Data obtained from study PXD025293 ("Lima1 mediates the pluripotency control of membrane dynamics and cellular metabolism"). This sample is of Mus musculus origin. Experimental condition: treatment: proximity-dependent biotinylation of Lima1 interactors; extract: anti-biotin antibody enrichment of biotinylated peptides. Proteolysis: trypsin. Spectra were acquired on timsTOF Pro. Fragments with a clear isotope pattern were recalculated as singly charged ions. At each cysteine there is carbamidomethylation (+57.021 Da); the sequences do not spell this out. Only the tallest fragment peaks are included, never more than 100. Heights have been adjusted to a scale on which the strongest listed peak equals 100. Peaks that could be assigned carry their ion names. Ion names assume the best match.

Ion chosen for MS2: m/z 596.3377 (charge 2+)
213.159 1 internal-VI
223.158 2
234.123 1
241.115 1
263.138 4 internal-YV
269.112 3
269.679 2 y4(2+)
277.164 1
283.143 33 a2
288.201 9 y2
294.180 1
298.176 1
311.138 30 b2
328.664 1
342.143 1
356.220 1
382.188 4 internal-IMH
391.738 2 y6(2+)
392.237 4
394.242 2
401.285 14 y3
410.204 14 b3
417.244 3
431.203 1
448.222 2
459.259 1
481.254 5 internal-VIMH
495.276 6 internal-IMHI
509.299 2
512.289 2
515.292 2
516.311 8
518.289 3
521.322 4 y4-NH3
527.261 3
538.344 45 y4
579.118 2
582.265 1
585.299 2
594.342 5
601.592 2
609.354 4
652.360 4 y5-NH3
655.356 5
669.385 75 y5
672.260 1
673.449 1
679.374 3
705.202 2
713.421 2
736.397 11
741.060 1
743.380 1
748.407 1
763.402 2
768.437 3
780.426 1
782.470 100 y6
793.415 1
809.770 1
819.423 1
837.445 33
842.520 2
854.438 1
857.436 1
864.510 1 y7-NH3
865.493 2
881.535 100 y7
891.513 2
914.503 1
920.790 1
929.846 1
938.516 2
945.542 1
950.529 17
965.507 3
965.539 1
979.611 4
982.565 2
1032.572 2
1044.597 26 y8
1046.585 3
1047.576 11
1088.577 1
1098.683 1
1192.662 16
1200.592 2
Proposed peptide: FYVIMHILR
ID confidence: 99%
Not ruled out: -
PTMs: none; Protein: SKA complex subunit 1 (Ska1, Q9CPV1); Order taken from the database: L8-R9